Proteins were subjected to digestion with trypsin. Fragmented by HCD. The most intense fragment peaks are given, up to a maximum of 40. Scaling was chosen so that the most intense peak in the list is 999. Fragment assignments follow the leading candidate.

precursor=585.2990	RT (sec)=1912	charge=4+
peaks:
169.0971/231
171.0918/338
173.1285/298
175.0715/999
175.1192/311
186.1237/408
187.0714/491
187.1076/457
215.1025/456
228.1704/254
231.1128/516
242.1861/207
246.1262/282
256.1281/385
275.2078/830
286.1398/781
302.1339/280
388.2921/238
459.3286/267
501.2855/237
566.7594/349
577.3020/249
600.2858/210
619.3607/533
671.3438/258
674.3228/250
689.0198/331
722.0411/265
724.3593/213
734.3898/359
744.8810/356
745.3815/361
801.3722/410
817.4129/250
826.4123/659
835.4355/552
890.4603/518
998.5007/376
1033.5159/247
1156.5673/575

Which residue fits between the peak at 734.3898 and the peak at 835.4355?
Difference 101.0457, in line with threonine (T) (residue mass 101.0477).

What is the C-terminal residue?
Lysine, i.e. K.

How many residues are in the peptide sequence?
21 amino acid residues.

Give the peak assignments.
275.2078 y(2) +KK
388.2921 y(3) +I
459.3286 y(4) +A
619.3607 y(5) +C[+57.0215]
734.3898 y(6) +D
835.4355 y(7) +T
998.5007 y(8) +Y
1156.5673 y(10) +GT
671.3438 y(12)²⁺ +GK
744.8810 y(13)²⁺ +F
826.4123 y(14)²⁺ +Y
890.4603 y(15)²⁺ +K
689.0198 y(18)³⁺ +DAV
722.0411 y(19)³⁺ +V
175.0715 b(2) +SS
256.1281 b(3)-H2O
169.0971 internal SV-H2O
186.1237 internal GK
187.0714 internal DA
187.1076 internal SV
215.1025 internal VD
228.1704 internal VK
242.1861 internal IK
286.1398 internal VDA
302.1339 internal SVD
745.3815 y(13)²⁺ 13C

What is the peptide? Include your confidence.
SSVDAVKYFGKGTYTDC[+57.0215]AIKK
Match probability: 99%

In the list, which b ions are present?
b2.